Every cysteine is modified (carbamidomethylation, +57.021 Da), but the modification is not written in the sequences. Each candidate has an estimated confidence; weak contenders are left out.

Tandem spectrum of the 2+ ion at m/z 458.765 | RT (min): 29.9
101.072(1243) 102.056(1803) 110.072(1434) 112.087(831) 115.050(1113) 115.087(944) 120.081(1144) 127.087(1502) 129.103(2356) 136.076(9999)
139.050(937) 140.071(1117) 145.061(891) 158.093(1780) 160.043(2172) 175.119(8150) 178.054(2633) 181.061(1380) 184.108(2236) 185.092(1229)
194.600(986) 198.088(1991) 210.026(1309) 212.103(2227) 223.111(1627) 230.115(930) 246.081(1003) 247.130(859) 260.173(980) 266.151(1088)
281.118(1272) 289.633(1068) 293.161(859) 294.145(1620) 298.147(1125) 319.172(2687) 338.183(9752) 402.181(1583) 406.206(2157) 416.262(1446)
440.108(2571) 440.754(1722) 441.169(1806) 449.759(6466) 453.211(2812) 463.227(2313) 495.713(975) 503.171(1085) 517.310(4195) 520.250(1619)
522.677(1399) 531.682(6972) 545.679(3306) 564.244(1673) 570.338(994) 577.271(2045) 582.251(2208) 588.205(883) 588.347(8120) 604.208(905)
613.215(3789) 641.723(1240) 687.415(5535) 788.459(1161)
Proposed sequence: QTVATQLR
Confidence in the match: 99%
Intensity explained: 29%
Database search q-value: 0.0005
Residues whose order the peaks leave open: Q6-L7
Fragment assignments: a(1) at 101.072, imm(R-NH3) at 112.087, y(1)-NH3 at 158.093, y(1) at 175.119, b(2)-H2O at 212.103, b(2) at 230.115, y(3) at 416.262, precursor-H2O(2+) at 449.759, y(4) at 517.310, y(5)-H2O at 570.338, y(5) at 588.347, y(6) at 687.415, y(7) at 788.459

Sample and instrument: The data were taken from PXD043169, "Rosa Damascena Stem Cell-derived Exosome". The sample was taken from Rosa x damascena. Recorded for this sample: material: stem cell-derived exosome; extract: SDS-PAGE in-gel tryptic digest. Proteolytic enzyme: trypsin. Analysis was carried out on Q Exactive.